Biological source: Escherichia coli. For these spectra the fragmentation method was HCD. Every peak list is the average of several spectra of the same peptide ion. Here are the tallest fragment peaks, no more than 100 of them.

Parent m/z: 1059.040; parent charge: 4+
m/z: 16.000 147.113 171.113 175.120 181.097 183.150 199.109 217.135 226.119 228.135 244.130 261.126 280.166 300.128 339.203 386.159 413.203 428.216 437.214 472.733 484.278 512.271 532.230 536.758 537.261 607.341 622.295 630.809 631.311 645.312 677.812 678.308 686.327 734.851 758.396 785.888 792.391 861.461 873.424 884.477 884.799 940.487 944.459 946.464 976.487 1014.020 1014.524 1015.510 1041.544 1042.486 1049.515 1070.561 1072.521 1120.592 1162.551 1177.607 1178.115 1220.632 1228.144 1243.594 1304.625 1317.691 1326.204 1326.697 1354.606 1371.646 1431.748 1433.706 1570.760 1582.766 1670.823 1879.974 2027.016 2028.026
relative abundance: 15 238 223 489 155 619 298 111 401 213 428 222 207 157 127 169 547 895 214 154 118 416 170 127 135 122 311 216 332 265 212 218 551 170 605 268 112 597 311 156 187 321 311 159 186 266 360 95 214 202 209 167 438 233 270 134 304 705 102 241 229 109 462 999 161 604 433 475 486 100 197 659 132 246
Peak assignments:
y1 +R 175.120
y8 861.461
y9 +D 976.487
y11 +GE 1162.551
y14 +GTL 1433.706
y15 +H 1570.760
y15++ 785.888
y19 2027.016
y19++ 1014.020
y20++ +I 1070.561
y25++ 1326.204
y25+++ 884.477
b4 532.230
b5 +L 645.312
b6 +I 758.396
b7 +D 873.424
b7++ 437.214
b8 +A 944.459
b8++ 472.733
b9 +Q 1072.521
b9++ 536.758
b14 1582.766
b17++ +PTV 940.487
b21++ 1177.607
y25-NH3++ 1317.691
b3-H2O 386.159
b7-H2O++ 428.216
b12-H2O 1354.606
b12-H2O++ 677.812
b12-NH3++ 678.308
int LG 171.113
int PT-H2O 181.097
int PT 199.109
int QP 226.119
int QPL 339.203
int PTVD 413.203
int PTVDV 512.271
b9++ isotope 537.261
y25+++ isotope 884.799
y19++ isotope 1014.524
b21++ isotope 1178.115
y25++ isotope 1326.697
y19 isotope 2028.026
Call: HEHQLIDAQN(deam)GQPLPTVDVIFPIVHGTLGEDGSLQGMLR
Reliability: 90%
Modified residues: deamidation on N10
Formula: C186H294N52O59S
Calculated monoisotopic mass: 4232.1324 Da
Explained intensity: 61%
From protein: D-alanine--D-alanine ligase A (ddlA, P0A6J8)
Protein positions: 83-121
Organism: Escherichia coli
Stretches of unproven order: H1-Q4, N10-L14, P15-V17, D18-V19, P22-V24, G26-L28, G29-E30, G32-L38